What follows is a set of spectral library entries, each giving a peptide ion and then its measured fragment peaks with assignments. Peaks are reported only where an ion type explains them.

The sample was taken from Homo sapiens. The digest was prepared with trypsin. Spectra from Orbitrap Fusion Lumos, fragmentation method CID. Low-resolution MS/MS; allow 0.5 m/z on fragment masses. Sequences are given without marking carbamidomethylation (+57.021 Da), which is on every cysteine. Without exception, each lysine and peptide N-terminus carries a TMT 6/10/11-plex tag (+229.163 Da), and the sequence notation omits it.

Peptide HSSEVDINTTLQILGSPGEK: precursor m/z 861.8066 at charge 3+
648.4, 12 (b10-H2O^2);
659.4, 75 (y4);
660.3, 18 (y4 iso1);
704.9, 14 (b11-H2O^2);
746.4, 29 (y5);
747.3, 5 (y5 iso1);
777.8, 52 (b12^2);
803.4, 75 (y6);
804.4, 10 (y6 iso1);
825.8, 11 (b13-H2O^2 or b13-NH3^2);
834.5, 100 (b13^2);
890.9, 60 (b14^2);
916.5, 25 (y7);
919.6, 55 (b15^2);
954.1, 48 (b16-H2O^2);
963.1, 79 (b16^2);
997.5, 4 (b7);
1029.6, 6 (y8);
1040.5, 37 (b18^2);
1104.5, 7 (b19^2);
1157.6, 4 (y9);
1426.6, 4 (b11)
Probability correct: 99%